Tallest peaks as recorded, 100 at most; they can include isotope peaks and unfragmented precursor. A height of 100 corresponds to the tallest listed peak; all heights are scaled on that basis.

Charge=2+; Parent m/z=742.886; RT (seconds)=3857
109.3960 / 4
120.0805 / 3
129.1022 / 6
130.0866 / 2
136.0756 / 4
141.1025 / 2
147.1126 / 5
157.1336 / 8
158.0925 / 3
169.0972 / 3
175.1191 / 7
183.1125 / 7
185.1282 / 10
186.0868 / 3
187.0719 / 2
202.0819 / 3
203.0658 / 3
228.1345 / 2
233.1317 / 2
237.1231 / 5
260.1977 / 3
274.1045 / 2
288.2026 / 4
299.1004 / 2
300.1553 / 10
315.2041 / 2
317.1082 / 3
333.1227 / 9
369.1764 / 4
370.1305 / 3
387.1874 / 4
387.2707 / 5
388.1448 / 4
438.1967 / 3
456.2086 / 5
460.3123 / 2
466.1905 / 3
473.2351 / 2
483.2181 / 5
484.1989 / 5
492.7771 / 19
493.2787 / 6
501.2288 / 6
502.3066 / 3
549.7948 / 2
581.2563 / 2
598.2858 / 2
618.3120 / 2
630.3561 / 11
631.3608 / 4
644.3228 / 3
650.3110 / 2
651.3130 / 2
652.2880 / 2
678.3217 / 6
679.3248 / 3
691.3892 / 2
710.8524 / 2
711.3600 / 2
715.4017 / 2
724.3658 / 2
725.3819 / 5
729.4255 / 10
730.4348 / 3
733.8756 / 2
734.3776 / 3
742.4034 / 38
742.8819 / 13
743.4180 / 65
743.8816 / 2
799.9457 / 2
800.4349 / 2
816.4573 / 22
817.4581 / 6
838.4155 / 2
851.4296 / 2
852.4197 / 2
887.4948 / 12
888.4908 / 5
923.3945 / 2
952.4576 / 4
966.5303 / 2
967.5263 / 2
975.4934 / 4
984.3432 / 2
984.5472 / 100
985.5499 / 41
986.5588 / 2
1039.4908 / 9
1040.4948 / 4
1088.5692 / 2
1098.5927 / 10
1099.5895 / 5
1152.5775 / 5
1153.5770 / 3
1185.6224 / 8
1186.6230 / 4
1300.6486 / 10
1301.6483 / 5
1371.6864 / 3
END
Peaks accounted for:
ion	m/z
y1	175.1191
y2	288.2026
y3	387.2707
y5	630.3561
y6	729.4255
y7	816.4573
y8	887.4948
y9	984.5472
y9^2	492.7771
y10	1098.5927
y10^2	549.7948
y11	1185.6224
y12	1300.6486
y13	1371.6864
b2	185.1282
b3	300.1553
b4	387.1874
b5	501.2288
b6	598.2858
y1-17	158.0925
y9-18	966.5303
b4-18	369.1764
b5-18	483.2181
b5-17	484.1989
b6-17	581.2563
b7-17	652.2880
a2	157.1336
a5	473.2351
precursor-17^2	734.3776
internal-PA-28	141.1025
internal-PA	169.0972
internal-AD	187.0719
internal-SN	202.0819
internal-DS	203.0658
internal-VQ	228.1345
internal-ADS	274.1045
internal-DSN-18	299.1004
internal-DSN	317.1082
internal-ADSN	388.1448
y9^2 13C	493.2787
y5 13C	631.3608
y6 13C	730.4348
y7 13C	817.4581
y8 13C	888.4908
y9-18 13C	967.5263
y9 13C	985.5499
y9 13C2	986.5588
y10 13C	1099.5895
y11 13C	1186.6230
y12 13C	1301.6483
Likeliest peptide: IADSNPASVQDVLR
Match confidence: 99%
Other candidates: none in contention
Modifications: none
Matched intensity: 59%
Backbone bonds with an ion: 12 of 13
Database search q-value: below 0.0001
Neutral mass: 1483.757 Da
Stretches of unproven order: Q10-D11

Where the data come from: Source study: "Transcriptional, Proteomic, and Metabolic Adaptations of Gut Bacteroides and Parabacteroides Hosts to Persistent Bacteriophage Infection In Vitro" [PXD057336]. Enzyme: trypsin. The instrument was Orbitrap Exploris 480, and the fragmentation method was HCD.